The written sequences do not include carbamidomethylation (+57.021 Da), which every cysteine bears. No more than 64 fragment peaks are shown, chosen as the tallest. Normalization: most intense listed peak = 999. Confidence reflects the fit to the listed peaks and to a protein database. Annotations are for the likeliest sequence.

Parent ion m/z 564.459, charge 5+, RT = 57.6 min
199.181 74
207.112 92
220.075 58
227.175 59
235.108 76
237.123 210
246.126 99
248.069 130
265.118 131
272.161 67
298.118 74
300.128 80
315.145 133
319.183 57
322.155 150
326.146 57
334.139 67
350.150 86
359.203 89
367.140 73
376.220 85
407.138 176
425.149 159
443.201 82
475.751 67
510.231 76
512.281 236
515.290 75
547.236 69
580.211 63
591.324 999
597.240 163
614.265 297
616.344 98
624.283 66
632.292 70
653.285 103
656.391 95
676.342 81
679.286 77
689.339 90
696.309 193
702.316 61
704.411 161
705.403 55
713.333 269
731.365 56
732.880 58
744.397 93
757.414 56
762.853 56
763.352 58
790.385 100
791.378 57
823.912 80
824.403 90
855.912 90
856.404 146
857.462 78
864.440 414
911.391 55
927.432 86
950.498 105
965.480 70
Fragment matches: 298.118 b2-NH3, 300.128 int QGN, 315.145 b2, 376.220 y3, 443.201 b3, 597.240 b5-NH3, 614.265 b5, 624.283 y15+++, 653.285 y16+++, 676.342 y5, 689.339 y11++, 696.309 b6-NH3, 702.316 y17+++, 713.333 b6, 762.853 y12++, 763.352 y12++ M+1, 790.385 y6, 855.912 y14++, 927.432 y7
Putative peptide: WQQGNVFSCSVM[+15.9949]HEALHNHYTQK isolated at M+1
Chance of being right: 90%
Other candidates: n/a
Mods: oxidation on M12
Calculated monoisotopic mass: 2816.2548 Da
Share of listed intensity explained: 29%
Likely also present: YTCLPGYVR [z=2] - 265.118 b2, 425.149 b3, 591.324 y5, 704.411 y6, 864.440 y7

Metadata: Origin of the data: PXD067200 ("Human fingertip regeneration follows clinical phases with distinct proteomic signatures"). The sample originates from Homo sapiens. Recorded for this sample: material: wound fluid; clinical group: fingertip amputation wound; treatment: silicone finger cap. Digestion enzyme: trypsin. The instrument used was Q Exactive HF.